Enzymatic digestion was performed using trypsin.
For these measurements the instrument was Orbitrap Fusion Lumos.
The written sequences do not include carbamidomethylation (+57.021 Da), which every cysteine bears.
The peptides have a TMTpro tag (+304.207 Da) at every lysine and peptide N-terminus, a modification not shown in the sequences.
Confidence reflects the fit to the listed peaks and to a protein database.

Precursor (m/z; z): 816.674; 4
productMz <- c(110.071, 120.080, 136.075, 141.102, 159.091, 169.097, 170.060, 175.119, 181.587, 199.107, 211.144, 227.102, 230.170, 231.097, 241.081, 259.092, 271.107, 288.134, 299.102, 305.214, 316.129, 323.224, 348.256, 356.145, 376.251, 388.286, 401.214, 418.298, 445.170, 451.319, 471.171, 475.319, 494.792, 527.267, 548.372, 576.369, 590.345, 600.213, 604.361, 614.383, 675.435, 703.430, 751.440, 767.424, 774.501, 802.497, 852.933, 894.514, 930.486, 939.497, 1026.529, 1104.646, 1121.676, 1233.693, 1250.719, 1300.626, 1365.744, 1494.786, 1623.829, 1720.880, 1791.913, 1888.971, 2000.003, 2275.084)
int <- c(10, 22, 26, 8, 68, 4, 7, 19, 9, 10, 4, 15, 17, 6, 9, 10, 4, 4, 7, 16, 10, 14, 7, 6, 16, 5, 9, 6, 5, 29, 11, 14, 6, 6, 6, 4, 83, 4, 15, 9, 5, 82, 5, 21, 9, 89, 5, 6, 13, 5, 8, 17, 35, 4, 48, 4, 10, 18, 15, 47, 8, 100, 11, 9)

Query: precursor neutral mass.
3262.667 Da, calculated as (m/z − 1.00728) × 4.

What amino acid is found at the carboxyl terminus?
Residue: arginine (R).

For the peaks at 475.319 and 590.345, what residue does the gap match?
The difference is 115.026, which corresponds to aspartate (D), residue mass 115.027.

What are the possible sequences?
AVDLVWEEEPAPEEDEPLLLQRPER, probability 99%

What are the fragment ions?
175.119 = y1 +R, 401.214 = y3 +PE, 1121.676 = y9, 1250.719 = y10 +E, 1365.744 = y11 +D, 1494.786 = y12 +E, 1623.829 = y13 +E, 1720.880 = y14 +P, 1791.913 = y15 +A, 1888.971 = y16 +P, 376.251 = b1 +A, 475.319 = b2 +V, 590.345 = b3 +D, 703.430 = b4 +L, 802.497 = b5 +V, 894.514 = y7-NH3, 1104.646 = y9-NH3, 1233.693 = y10-NH3, 2000.003 = y17-H2O, 348.256 = a1, 675.435 = a4, 774.501 = a5, 141.102 = internal PA-CO, 169.097 = internal PA, 199.107 = internal EP-CO, 211.144 = internal PL, 227.102 = internal EP, 231.097 = internal EE-CO, 241.081 = internal EE-H2O, 259.092 = internal EE, 288.134 = internal WE-CO, 316.129 = internal WE, 356.145 = internal EEP, 445.170 = internal WEE, 471.171 = internal PEED, 600.213 = internal PEEDE, 159.091 = W immonium, 305.214 = cleaved tag

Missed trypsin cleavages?
No missed sites.

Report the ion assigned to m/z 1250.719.
The ion observed at m/z 1250.719 is y10. It represents the last 10 residues (EPLLLQRPER), charge 1+.